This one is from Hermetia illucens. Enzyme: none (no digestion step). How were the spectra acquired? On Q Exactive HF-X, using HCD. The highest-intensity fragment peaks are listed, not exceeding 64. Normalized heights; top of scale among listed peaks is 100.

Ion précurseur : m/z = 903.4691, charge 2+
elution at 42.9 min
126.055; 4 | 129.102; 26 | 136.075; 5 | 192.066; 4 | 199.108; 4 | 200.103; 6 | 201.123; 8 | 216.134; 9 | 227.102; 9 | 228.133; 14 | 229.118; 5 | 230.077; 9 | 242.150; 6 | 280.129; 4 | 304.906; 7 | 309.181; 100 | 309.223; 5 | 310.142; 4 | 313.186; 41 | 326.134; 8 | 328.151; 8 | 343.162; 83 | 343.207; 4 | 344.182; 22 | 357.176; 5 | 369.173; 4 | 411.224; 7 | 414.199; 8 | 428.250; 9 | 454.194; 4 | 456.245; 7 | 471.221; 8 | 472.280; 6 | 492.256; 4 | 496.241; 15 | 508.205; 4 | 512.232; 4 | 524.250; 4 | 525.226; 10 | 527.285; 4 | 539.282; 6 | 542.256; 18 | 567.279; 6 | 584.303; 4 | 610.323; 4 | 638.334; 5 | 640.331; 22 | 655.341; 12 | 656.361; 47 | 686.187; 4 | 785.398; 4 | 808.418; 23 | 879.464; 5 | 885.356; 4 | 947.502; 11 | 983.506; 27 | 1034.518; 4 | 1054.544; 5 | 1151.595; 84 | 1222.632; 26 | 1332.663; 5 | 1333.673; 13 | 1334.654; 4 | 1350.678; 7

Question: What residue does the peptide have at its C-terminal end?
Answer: Valine [V].

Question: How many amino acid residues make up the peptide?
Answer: Peptide length = 17 residues.

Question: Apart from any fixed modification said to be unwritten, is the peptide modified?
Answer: Negative.

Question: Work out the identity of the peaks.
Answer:
344.18	y3 +PEV
472.28	y4 +K
656.36	y6 +PS
785.40	y7 +E
983.51	y9 +PT
492.26	y9²⁺
1054.54	y10 +A
1151.60	y11 +P
1222.63	y12 +A
1350.68	y13 +Q
228.13	b2 +IN
343.16	b3 +D
456.25	b4 +I
584.30	b5 +Q
655.34	b6 +A
1334.65	b13
229.12	y2-H2O
1333.67	y13-NH3
326.13	b3-NH3
567.28	b5-NH3
428.25	a4
199.11	internal PT
200.10	internal QA
216.13	internal SK
227.10	internal EP
230.08	internal ND
242.15	internal IQ
310.14	internal PTE-H2O
313.19	internal IQA
328.15	internal PTE
357.18	internal DIQ
471.22	internal NDIQ
496.24	internal PAPTE
512.23	internal PTEPS
539.28	internal PSKPE
640.33	internal PTEPSK

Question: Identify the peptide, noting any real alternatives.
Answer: INDIQAPAPTEPSKPEV 0.99

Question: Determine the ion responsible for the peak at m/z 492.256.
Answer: m/z 492.256 is assigned as y9²⁺, that is, the last 9 residues (PTEPSKPEV), charge 2+.

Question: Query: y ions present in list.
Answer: y3, y4, y6, y7, y9, y10, y11, y12 and y13.

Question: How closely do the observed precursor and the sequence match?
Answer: Error in ppm: +1.6 (calculated m/z 903.4676).